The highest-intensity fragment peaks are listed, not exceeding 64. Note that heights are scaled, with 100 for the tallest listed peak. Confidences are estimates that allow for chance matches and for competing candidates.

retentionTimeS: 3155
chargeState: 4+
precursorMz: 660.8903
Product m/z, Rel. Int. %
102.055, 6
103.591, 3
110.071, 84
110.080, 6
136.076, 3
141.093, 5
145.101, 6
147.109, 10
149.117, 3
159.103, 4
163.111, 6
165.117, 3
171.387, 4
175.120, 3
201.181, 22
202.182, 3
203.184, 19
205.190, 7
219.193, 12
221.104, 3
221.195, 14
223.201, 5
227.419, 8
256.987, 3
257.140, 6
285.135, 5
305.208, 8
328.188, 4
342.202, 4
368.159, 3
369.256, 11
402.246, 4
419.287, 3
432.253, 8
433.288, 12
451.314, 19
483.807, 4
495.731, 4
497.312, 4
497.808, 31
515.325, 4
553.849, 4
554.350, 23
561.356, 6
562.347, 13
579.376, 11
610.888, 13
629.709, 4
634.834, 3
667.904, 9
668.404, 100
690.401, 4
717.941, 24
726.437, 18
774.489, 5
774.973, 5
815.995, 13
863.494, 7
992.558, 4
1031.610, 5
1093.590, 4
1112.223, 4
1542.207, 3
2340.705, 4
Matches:
1) (+304.21)-K(+304.21)QELLDVLTEHFQK(+304.21) 0.99
Theoretical neutral mass: 2639.5415 Da; Precursor error: -3.5 ppm; Intensity explained: 65%; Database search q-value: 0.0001; Neutral mass: 2639.532 Da
Interpreted peaks: 668.404 is b6^2+, 110.071 is immonium H, 497.808 is b3^2+, 717.941 is b7^2+, 554.350 is b4^2+, 451.314 is y1, 726.437 is y3, 610.888 is b5^2+, 815.995 is b9-H2O^2+, 562.347 is y2-NH3, 433.288 is b2^2+, 369.256 is b1^2+, 579.376 is y2, 432.253 is y4^2+, 863.494 is y4, 257.140 is internal HF-CO, 102.055 is immonium E, 774.489 is b8^2+, 285.135 is internal HF, 1031.610 is b12^2+, 992.558 is y5, 1093.590 is y6, 328.188 is internal LDV, 342.202 is internal LLD

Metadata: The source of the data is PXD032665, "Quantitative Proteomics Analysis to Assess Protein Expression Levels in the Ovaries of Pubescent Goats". Organism(s): Capra hircus. The sample: strain: Anhui white goat; material: ovary; itraq mix: prepubertal and pubertal ovaries. The digestion used trypsin. Acquisition instrument: Q Exactive HF.